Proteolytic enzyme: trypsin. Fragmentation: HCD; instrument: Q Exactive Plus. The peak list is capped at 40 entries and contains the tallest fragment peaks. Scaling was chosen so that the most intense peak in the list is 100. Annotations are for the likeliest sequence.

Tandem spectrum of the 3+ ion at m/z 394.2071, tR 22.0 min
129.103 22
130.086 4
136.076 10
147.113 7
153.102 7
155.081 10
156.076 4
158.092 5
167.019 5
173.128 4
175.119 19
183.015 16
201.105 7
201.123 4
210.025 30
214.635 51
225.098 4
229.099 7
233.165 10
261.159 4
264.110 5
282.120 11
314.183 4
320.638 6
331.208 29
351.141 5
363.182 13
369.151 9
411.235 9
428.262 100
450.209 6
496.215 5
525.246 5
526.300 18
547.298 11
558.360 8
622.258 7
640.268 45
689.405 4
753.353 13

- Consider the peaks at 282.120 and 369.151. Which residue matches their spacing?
  The gap amounts to 87.031; the matching residue is serine (S) at residue mass 87.032.

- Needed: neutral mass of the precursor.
  Using (m/z − 1.00728) × 3, the mass is 1179.599 Da.

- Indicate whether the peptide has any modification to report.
  The answer is no.

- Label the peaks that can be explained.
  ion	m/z
y1+	175.119
y3+	331.208
y4+	428.262
y4++	214.635
b3+	282.120
b4+	369.151
b6+	525.246
b7+	640.268
b7++	320.638
b8+	753.353
y1-NH3+	158.092
y3-NH3+	314.183
y4-NH3+	411.235
b3-H2O+	264.110
b4-H2O+	351.141
b5-H2O+	450.209
b7-H2O+	622.258
int. PG	155.081
int. HS	225.098

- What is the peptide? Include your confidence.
  SGHSVGDIPGVR
Assignment confidence: confident, 99%

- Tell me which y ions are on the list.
  y1, y3 and y4.

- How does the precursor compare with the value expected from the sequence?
  The calculated m/z equals 394.2072; accordingly, the error equals -0.1 ppm.

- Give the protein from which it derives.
  Small ribosomal subunit protein uS12 (rps23, Q55A19), residues 108 to 119.

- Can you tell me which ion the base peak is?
  The signal at m/z 428.262 corresponds to y4+, namely the last 4 residues (PGVR), charge 1+.